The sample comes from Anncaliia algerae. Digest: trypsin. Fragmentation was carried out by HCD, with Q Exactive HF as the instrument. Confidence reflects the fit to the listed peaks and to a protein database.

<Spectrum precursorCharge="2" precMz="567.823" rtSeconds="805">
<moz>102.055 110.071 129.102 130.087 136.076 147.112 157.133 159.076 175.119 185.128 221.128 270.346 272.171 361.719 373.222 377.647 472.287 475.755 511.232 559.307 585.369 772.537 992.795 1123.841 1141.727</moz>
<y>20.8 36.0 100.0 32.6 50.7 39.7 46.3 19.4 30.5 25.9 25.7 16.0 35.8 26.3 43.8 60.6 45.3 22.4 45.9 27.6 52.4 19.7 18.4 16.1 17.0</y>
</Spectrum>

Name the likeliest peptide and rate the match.
ALNNHLVTPR
ID confidence: very strong, 99%

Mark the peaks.
175.119 is y1 +R, 272.171 is y2 +P, 373.222 is y3 +T, 472.287 is y4 +V, 585.369 is y5 +L, 361.719 is y6^2 +H, 185.128 is b2 +AL, 157.133 is a2, 559.307 is precursor-NH3^2, 110.071 is H immonium

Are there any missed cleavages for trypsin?
No missed sites.